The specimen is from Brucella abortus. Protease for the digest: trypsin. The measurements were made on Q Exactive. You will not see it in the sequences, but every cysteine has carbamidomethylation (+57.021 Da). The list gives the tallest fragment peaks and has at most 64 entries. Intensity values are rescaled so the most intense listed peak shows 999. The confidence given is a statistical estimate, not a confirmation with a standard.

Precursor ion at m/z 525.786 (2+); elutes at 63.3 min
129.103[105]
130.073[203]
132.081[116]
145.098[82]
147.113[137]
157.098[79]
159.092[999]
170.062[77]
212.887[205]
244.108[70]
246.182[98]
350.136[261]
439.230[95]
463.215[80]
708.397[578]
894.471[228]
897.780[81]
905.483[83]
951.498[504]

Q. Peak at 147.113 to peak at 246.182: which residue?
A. Observed difference: 99.069. Matching residue: valine (V). Residue mass: 99.068.

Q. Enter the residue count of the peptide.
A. Number of residues: 9.

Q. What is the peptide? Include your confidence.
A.
  VGWSFDLVK [99%]

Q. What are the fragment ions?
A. y(1) (147.113) | y(2) (246.182) | y(6) (708.397) | y(7) (894.471) | y(8) (951.498) | b(2) (157.098) | y(7)-NH3++ (439.230) | a(2) (129.103) | int GW (244.108) | int SFD (350.136) | immonium W (159.092)

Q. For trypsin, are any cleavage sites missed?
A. No.

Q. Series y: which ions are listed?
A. y1, y2, y6, y7 and y8.

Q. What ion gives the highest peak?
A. Identity of m/z 159.092: immonium W - the immonium ion of tryptophan.